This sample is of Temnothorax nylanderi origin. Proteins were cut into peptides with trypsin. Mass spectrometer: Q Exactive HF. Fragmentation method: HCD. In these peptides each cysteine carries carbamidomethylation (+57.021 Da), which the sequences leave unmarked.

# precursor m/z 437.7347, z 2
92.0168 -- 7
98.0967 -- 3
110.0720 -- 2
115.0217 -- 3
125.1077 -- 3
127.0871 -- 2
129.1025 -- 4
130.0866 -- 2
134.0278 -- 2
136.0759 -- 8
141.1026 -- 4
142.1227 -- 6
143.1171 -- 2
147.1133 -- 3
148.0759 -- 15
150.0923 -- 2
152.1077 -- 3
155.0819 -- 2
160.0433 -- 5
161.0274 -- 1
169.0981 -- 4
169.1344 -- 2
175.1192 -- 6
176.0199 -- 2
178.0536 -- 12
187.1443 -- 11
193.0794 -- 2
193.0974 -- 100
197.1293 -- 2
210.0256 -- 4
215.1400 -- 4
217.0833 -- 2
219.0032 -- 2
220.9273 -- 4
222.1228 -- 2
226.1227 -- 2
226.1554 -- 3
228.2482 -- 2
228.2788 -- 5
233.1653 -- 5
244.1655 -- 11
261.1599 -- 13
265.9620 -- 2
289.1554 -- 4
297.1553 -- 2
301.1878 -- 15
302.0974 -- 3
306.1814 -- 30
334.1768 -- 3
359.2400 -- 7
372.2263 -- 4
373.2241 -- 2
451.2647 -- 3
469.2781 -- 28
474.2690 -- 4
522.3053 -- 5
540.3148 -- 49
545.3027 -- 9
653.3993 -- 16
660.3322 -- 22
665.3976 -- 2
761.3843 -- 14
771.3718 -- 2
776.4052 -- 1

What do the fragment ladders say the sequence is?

The precursor sits at m/z 437.7347 with charge 2+, so the neutral mass is 873.455 Da.

y series, C-terminal end first, starting from the mass of water plus a proton (19.018):
y1 175.1192: +156.1014 = R
y3 359.2400: +184.1208 = a gap, perhaps A + L/I
y4 474.2690: +115.0290 = D
y5 545.3027: +71.0337 = A
y6 660.3322: +115.0295 = D
y7 761.3843: +101.0521 = T
How far from the last y ion to MH+? 113.08 = L/I

Putting the steps together: LTDAD[184.1208 Da]R. This is not a full sequence. Each L may be isoleucine.

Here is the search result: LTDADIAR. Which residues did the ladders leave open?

184.1208: IA, 184.121 by calculation
Peptide mass: 873.456 Da (calculated).

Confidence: 99%
Labelled peaks: y1 = 175.12 | a2 = 187.14 | b2-H2O = 197.13 | b2 = 215.14 | y3 = 359.24 | y4 = 474.27 | y5 = 545.30 | y6 = 660.33 | y7 = 761.38